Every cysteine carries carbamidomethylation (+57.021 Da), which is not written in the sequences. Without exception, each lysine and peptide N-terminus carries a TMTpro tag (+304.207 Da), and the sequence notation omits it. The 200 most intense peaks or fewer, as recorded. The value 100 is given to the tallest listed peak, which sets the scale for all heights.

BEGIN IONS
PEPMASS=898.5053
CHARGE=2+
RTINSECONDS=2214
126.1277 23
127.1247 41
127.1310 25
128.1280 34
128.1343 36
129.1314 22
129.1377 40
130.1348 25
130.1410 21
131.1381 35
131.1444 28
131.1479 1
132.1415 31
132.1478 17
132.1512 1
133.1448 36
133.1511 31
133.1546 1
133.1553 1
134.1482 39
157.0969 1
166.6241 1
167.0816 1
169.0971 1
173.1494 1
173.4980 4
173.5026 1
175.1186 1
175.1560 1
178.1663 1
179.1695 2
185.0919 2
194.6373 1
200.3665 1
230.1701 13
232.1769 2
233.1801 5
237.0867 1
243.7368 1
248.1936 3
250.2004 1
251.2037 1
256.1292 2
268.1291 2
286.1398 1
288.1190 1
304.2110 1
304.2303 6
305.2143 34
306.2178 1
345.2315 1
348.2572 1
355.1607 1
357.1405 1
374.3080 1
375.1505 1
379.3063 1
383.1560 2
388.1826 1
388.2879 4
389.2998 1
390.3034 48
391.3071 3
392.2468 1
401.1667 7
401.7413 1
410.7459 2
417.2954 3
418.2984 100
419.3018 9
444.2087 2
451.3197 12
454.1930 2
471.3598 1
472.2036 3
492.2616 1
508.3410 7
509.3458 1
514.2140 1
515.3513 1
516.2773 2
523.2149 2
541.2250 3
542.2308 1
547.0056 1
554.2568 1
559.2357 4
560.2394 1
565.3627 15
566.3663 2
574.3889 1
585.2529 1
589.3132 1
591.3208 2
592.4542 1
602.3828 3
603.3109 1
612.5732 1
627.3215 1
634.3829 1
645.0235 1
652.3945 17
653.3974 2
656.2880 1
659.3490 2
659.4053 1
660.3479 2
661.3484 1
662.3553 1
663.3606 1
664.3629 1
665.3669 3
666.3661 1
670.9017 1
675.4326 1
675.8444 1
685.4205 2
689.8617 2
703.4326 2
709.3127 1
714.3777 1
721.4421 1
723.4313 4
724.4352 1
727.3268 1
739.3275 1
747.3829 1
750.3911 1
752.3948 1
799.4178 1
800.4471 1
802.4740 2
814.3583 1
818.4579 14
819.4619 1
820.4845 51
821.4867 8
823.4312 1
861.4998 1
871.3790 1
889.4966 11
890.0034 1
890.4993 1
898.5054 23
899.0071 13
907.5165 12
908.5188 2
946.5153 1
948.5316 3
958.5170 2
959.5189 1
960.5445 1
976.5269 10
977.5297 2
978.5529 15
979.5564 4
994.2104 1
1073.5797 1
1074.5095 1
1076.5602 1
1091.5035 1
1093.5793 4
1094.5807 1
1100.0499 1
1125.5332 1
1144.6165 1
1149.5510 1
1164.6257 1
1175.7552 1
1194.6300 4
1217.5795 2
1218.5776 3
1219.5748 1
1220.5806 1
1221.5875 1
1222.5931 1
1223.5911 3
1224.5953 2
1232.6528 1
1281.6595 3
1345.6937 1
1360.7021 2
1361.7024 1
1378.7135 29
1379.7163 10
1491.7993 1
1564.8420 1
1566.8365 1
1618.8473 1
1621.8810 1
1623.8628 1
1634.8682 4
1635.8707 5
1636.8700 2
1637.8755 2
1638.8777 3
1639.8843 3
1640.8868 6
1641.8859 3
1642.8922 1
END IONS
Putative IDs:
- LPSTDASPASGGK 99%
Modified residues: only the fixed ones; Chemical formula: C65[13C]14H132N16[15N]4O26; Theoretical neutral mass: 1794.9973 Da; Matched intensity: 86%; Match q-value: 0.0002; Precursor neutral mass: 1794.996 Da; Order not fixed by the main ion series: none
Peak assignments: 451.32 -> y1, 508.34 -> y2, 565.36 -> y3, 652.39 -> y4, 723.43 -> y5, 820.48 -> y6, 410.75 -> y6++, 907.52 -> y7, 978.55 -> y8, 1093.58 -> y9, 1194.63 -> y10, 1281.66 -> y11, 1378.71 -> y12, 689.86 -> y12++, 418.30 -> b1, 515.35 -> b2, 602.38 -> b3, 703.43 -> b4, 818.46 -> b5, 889.50 -> b6, 976.53 -> b7, 1073.58 -> b8, 1144.62 -> b9, 1345.69 -> b12, 634.38 -> y4-H2O, 802.47 -> y6-H2O, 401.74 -> y6-H2O++, 960.54 -> y8-H2O, 1076.56 -> y9-NH3, 1360.70 -> y12-H2O, 685.42 -> b4-H2O, 800.45 -> b5-H2O, 958.52 -> b7-H2O, 390.30 -> a1, 574.39 -> a3, 675.43 -> a4, 861.50 -> a6, 948.53 -> a7, 898.51 -> precursor++, 157.10 -> PS-CO internal, 167.08 -> PS-H2O internal, 169.10 -> PA internal, 185.09 -> PS internal, 256.13 -> ASP internal, 268.13 -> PST-H2O internal, 286.14 -> PST internal, 288.12 -> TDA internal, 375.15 -> STDA internal, 401.17 -> PSTD internal, 472.20 -> PSTDA internal, 559.24 -> PSTDAS internal, 305.21 -> tag ion, 126.13 -> reporter ion, 127.12 -> reporter ion, 127.13 -> reporter ion, 128.13 -> reporter ion, 128.13 -> reporter ion, 129.13 -> reporter ion, 129.14 -> reporter ion, 130.13 -> reporter ion, 130.14 -> reporter ion, 131.14 -> reporter ion, 131.14 -> reporter ion, 131.15 -> reporter ion, 132.14 -> reporter ion, 132.15 -> reporter ion, 132.15 -> reporter ion, 133.14 -> reporter ion, 133.15 -> reporter ion, 133.15 -> reporter ion, 133.16 -> reporter ion, 134.15 -> reporter ion, 306.22 -> tag ion 13C, 391.31 -> a1 13C, 419.30 -> b1 13C, 509.35 -> y2 13C, 560.24 -> PSTDAS internal 13C, 566.37 -> y3 13C, 653.40 -> y4 13C, 724.44 -> y5 13C, 819.46 -> b5 13C, 821.49 -> y6 13C, 890.50 -> b6 13C, 899.01 -> precursor++ 13C, 908.52 -> y7 13C, 959.52 -> b7-H2O 13C, 977.53 -> b7 13C, 979.56 -> y8 13C, 1094.58 -> y9 13C, 1361.70 -> y12-H2O 13C, 1379.72 -> y12 13C

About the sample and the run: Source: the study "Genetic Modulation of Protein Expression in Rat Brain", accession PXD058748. Sample: Rattus norvegicus. Conditions of this sample: material: whole brain. Peptides were produced with trypsin as the protease. The peptide ions were fragmented by HCD; the mass spectrometer was Orbitrap Fusion.